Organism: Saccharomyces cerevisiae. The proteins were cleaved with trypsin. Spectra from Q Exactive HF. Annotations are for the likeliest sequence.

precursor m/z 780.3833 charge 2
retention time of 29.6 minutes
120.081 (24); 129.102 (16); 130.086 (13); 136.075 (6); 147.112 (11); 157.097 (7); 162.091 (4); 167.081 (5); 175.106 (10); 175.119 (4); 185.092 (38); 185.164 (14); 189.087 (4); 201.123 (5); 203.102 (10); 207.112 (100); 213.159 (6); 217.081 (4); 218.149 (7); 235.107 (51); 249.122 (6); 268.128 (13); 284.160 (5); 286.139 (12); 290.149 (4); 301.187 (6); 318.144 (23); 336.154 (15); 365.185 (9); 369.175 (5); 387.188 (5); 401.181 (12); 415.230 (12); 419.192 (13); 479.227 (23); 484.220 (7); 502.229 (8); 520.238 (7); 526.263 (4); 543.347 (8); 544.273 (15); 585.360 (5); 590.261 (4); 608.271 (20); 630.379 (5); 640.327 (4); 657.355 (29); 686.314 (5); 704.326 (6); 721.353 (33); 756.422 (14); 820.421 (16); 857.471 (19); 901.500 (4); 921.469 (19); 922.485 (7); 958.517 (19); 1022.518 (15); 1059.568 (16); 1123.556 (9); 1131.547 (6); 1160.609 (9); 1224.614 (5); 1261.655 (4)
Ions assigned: y(1) = 147.112, y(2) = 218.149, y(3) = 365.185, y(4) = 479.227, y(5) = 608.271, y(6) = 721.353, y(7) = 820.421, y(8) = 921.469, y(9) = 1022.518, y(10) = 1123.556, y(11) = 1224.614, b(2) = 235.107, b(3) = 336.154, y(1)-H2O = 129.102, y(1)-NH3 = 130.086, y(2)-NH3 = 201.123, y(3)-CH4SO = 301.187, y(4)-CH4SO = 415.230, y(5)-CH4SO = 544.273, y(5)-H2O = 590.261, y(6)-CH4SO = 657.355, y(6)-NH3 = 704.326, y(7)-CH4SO = 756.422, y(8)-CH4SO = 857.471, y(9)-CH4SO = 958.517, y(10)-CH4SO = 1059.568, y(11)-CH4SO = 1160.609, y(12)-CH4SO = 1261.655, b(3)-H2O = 318.144, b(4)-H2O = 419.192, b(5)-H2O = 520.238, a(2) = 207.112, int. TT-CO = 175.106, int. TT-H2O = 185.092, int. VL-CO = 185.164, int. TT = 203.102, int. VL = 213.159, int. FT = 249.122, Imm-F = 120.081
Match: SFTTTTTVLENM[Oxidation]AK (99%)
Mods: oxidation on M12; Molecular formula: C66H110N16O25S; Theoretical neutral mass: 1558.7549 Da; Species: Saccharomyces cerevisiae; Measured neutral mass: 1558.752 Da; Residues the ladder does not order: S1-F2